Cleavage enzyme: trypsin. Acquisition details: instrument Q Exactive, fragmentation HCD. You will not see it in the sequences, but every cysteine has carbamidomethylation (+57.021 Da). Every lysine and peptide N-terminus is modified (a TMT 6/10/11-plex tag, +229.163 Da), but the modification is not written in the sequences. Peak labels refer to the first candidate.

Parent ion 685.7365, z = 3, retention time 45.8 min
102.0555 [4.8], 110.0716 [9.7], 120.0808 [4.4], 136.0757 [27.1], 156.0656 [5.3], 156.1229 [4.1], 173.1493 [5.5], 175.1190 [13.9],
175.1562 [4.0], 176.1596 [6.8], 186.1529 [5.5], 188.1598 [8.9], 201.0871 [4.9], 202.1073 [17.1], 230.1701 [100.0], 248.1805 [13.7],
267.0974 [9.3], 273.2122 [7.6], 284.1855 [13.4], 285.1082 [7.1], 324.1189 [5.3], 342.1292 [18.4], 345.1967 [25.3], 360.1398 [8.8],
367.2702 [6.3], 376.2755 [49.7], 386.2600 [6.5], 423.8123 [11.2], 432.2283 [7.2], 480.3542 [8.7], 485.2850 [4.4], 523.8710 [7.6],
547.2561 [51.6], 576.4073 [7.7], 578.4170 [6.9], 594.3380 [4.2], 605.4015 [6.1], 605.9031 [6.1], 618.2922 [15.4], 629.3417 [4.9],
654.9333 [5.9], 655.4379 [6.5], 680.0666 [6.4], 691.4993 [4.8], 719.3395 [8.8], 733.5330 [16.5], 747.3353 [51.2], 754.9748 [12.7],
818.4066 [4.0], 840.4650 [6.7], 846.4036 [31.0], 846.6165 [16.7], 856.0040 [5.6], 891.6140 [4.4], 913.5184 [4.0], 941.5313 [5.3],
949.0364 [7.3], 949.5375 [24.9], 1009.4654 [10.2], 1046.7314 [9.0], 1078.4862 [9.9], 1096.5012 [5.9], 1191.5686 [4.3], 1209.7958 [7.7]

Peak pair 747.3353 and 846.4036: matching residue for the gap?
With a residue mass of 99.0684, valine (V) matches the gap of 99.0683.

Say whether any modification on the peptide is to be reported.
No, none to report.

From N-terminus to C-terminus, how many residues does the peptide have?
Number of residues: 12.

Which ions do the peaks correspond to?
E immonium	102.0555
Y immonium	136.0757
internal-AE	201.0871
whole tag	230.1701
b1	345.1967
y2++	367.2702
y1	376.2755
y3++	423.8123
b2	432.2283
y4++	480.3542
y5++	523.8710
b3	547.2561
y6++	605.4015
y6++ isotope	605.9031
b4	618.2922
y7++	654.9333
y7++ isotope	655.4379
precursor-NH3+++	680.0666
a5	719.3395
y2	733.5330
b5	747.3353
y9++	754.9748
a6	818.4066
b11++	840.4650
b6	846.4036
y3	846.6165
y11++	856.0040
b7	1009.4654
y5	1046.7314
b8-H2O	1078.4862
b8	1096.5012
b9-H2O	1191.5686
y6	1209.7958

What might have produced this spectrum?
1. DSDAEVYSIIKK: 0.99

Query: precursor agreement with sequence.
Theoretical m/z 685.7362; mass error +0.4 ppm.

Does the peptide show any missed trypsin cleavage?
1, on the C-terminal side of K11.